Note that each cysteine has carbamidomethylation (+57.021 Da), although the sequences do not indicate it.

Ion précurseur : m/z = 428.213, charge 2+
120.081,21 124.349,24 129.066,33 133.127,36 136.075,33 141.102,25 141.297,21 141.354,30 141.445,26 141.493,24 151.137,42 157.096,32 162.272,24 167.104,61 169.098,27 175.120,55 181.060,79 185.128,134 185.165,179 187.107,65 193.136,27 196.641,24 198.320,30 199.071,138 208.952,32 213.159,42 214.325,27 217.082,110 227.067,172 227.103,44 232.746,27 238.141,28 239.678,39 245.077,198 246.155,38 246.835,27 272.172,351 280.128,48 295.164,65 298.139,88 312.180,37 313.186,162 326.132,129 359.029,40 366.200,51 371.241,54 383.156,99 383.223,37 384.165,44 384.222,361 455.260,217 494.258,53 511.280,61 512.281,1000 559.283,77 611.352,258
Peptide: EDVGAAGAR(+10), probability 99%
Mods: a heavy SILAC label on R9; Molecular formula: C27[13C]6H56N8[15N]4O14; Calculated monoisotopic mass: 854.4122 Da; Share of listed intensity explained: 56%; Backbone bonds with an ion: 6 of 8; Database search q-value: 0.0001; Species: Homo sapiens; Neutral mass: 854.411 Da; Residues whose order the peaks leave open: E1-D2, G7-A8
Interpreted peaks:
120.081,21(none) 124.349,24(none) 129.066,33(int(GA)) 133.127,36(none) 136.075,33(none) 141.102,25(none) 141.297,21(none) 141.354,30(none) 141.445,26(none) 141.493,24(none) 151.137,42(none) 157.096,32(int(VG)) 162.272,24(none) 167.104,61(none) 169.098,27(none) 175.120,55(none) 181.060,79(none) 185.128,134(y1) 185.165,179(none) 187.107,65(none) 193.136,27(none) 196.641,24(none) 198.320,30(none) 199.071,138(none) 208.952,32(none) 213.159,42(none) 214.325,27(none) 217.082,110(a2) 227.067,172(b2-H2O) 227.103,44(none) 232.746,27(none) 238.141,28(none) 239.678,39(none) 245.077,198(b2) 246.155,38(none) 246.835,27(none) 272.172,351(none) 280.128,48(none) 295.164,65(none) 298.139,88(none) 312.180,37(none) 313.186,162(y3) 326.132,129(b3-H2O) 359.029,40(none) 366.200,51(none) 371.241,54(none) 383.156,99(b4-H2O) 383.223,37(none) 384.165,44(none) 384.222,361(y4) 455.260,217(y5) 494.258,53(none) 511.280,61(none) 512.281,1000(y6) 559.283,77(none) 611.352,258(y7)

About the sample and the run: The sample analysed here came from Homo sapiens. Sample details: strain: HEK293T; material: cells; extract: FLAG pull-down of PP7-tagged RNA. Proteins were cut into peptides with trypsin. Fragment spectra were generated by HCD and measured on Orbitrap Fusion.